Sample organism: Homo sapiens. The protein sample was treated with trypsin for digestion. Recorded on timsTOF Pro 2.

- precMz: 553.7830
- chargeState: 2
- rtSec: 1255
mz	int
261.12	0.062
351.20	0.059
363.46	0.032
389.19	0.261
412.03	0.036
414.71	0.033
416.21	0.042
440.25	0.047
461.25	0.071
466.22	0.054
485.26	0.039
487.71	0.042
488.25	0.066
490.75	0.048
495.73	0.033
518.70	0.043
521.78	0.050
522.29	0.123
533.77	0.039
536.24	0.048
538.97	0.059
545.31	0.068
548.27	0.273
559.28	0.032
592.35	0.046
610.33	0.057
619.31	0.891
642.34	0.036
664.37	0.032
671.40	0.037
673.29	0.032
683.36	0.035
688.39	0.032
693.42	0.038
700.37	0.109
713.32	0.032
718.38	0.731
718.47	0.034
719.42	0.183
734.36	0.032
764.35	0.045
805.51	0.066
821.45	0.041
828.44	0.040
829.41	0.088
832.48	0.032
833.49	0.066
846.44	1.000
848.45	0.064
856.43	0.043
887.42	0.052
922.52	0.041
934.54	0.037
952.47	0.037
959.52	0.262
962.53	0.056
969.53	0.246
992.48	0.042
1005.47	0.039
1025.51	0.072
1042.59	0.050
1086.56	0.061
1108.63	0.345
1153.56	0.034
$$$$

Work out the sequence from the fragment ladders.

In neutral form, the 2+ precursor at m/z 553.7830 has a mass of 1105.551 Da.

The y series is read from the C-terminus and starts from water plus a proton (19.018):
y(n) 461.25: +442.23 = a gap, not read here
y(n) 548.27: +87.02 = S
y(n) 619.31: +71.04 = A
y(n) 718.38: +99.07 = V
y(n) 846.44: +128.06 = Q
y(n) 959.52: +113.08 = L/I
Between the last y ion and the whole peptide (MH+): 147.04 = M(+15.99)

With a proton (1.007) as the starting point, the b ladder from the N-terminus reads:
b2 261.12: +260.11 = a gap, perhaps L/I + M(+15.99), or P + Y
b3 389.19: +128.07 = Q
b4 488.25: +99.06 = V
b5 559.28: +71.03 = A

Partial sequence: M[Oxidation]LQVAS[gap 442.23]. Each L may be isoleucine.

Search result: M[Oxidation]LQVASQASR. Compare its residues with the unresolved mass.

- QASR: calculated 442.229, observed 442.23
Total: 1105.555 Da calculated, 1105.551 Da from the precursor.

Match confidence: firm, 99%
Marked peaks:
mz,ion
846.44,y(8)
619.31,y(6)
718.38,y(7)
548.27,y(5)
959.52,y(9)
389.19,b(3)
700.37,y(7)-H2O
829.41,y(8)-NH3
461.25,y(4)
488.25,b(4)
261.12,b(2)
521.78,precursor-CH4SO++
828.44,y(8)-H2O
559.28,b(5)